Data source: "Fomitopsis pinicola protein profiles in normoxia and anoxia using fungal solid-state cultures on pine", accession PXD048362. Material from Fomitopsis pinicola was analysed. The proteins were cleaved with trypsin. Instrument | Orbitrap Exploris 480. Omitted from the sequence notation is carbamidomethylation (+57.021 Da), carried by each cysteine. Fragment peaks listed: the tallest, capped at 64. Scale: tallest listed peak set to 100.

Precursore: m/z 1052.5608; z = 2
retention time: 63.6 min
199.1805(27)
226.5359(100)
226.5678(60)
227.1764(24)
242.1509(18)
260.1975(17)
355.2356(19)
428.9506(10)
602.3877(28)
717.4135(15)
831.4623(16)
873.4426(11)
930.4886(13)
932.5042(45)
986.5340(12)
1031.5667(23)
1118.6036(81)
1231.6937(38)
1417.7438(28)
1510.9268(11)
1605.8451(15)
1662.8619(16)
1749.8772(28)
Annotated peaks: 199.1805 a2; 227.1764 b2; 242.1509 LQ internal; 260.1975 y2; 355.2356 b3; 602.3877 y6; 717.4135 y7; 831.4623 y8; 873.4426 b9; 930.4886 y19-H2O^2; 932.5042 y9; 986.5340 b10; 1031.5667 y10; 1118.6036 y11; 1231.6937 y12; 1417.7438 y14; 1605.8451 y16; 1662.8619 y17; 1749.8772 y18
Sequences that fit:
1) ILQSGSTGEISVTNDGATILK, probability 0.99
Formula: C89H154N24O34 | Precursor mass error: +0.5 ppm | Intensity explained: 72% | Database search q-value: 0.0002 | Protein match: CCT-beta (FOMPIDRAFT_1169112, S8EZH2) | Protein positions: 45-65 | Measured neutral mass: 2103.107 Da